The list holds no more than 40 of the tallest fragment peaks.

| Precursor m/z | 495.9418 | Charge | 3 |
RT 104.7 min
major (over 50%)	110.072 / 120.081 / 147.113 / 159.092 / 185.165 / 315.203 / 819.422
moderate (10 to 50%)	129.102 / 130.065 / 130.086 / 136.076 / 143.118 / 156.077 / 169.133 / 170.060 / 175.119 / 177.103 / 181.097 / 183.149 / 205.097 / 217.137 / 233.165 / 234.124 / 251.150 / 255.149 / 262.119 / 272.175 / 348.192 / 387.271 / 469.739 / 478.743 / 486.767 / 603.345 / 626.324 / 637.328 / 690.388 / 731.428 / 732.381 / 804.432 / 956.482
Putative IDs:
- IVGFLHSETDLVR [99%]
Molecular formula: C67H108N18O20; Calculated monoisotopic mass: 1484.7987 Da; Explained intensity: 39%; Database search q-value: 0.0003; From protein: DUF4476 domain-containing protein (CELE_R148.3, Q8ITY8); Location: 136-148; Taxon: Caenorhabditis elegans; Measured neutral mass: 1484.804 Da; Order not fixed by the main ion series: I1-V2, G3-L5, T9-D10, L11-V12
Assignments:
| m/z | ion |
|---|---|
| 110.072 | imm H |
| 120.081 | imm F |
| 175.119 | y1 |
| 185.165 | a2 |
| 387.271 | y3 |
| 469.739 | y8-H2O^2 |
| 478.743 | y8^2 |
| 603.345 | y5 |
| 637.328 | y11^2 |
| 732.381 | y6 |
| 819.422 | y7 |
| 956.482 | y8 |

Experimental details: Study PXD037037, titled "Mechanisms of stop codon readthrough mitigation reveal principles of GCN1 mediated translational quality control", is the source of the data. Species in the dataset: Caenorhabditis elegans and Homo sapiens. The digest was prepared with trypsin. MS instrument: Q Exactive HF | fragmentation: HCD.